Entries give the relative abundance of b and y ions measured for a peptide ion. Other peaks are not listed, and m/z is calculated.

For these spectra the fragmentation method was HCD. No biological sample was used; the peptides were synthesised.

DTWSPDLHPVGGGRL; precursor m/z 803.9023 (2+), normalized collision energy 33
(655.389 100) y7,(1117.611 35) y11,(792.448 29) y8,(559.309 20) y11^2,(602.825 20) y12^2
(905.532 16) y9,(217.082 15) b2,(459.267 15) y5,(1204.643 11) y12,(132.102 10) y1
(403.161 8) b3,(952.416 8) b8,(396.727 7) y8^2,(490.193 6) b4,(1020.559 6) y10
(695.865 4) y13^2,(558.336 4) y6,(453.269 3) y9^2

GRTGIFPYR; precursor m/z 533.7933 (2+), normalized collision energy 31
(632.352 100) b6,(175.119 89) y1,(853.457 80) y7,(582.303 57) y4,(892.468 46) b8
(752.409 44) y6,(435.235 39) y3,(214.130 25) b2,(485.283 22) b5,(365.206 19) b7^2
(695.388 14) y5,(316.679 8) b6^2,(505.283 7) y8^2,(315.178 3) b3,(372.199 3) b4
(427.232 2) y7^2

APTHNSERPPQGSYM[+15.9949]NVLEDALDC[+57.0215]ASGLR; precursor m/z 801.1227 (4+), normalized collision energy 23
(778.351 100) y7,(941.929 95) b17^2,(892.394 74) b16^2,(891.435 57) y8,(628.288 55) b17^3
(747.339 42) b20^3,(998.471 35) b18^2,(595.265 32) b16^3,(835.373 29) b15^2,(1156.024 28) b21^2
(1077.499 28) y10,(665.983 27) b18^3,(432.257 27) y4,(771.018 27) b21^3,(345.224 25) y3
(1206.542 25) y11,(663.324 25) y6,(708.997 23) b19^3,(1319.626 19) y12,(962.472 18) y9
(503.294 17) y5,(175.119 17) y1,(1062.992 15) b19^2,(557.251 13) b15^3,(660.317 12) y12^2
(761.855 12) b14^2,(446.221 9) y8^2,(894.415 8) y24^3,(1120.505 8) b20^2,(847.055 8) b23^3
(332.166 8) y6^2,(603.775 7) y11^2,(608.297 7) b11^2,(447.215 5) b8^2,(288.203 4) y2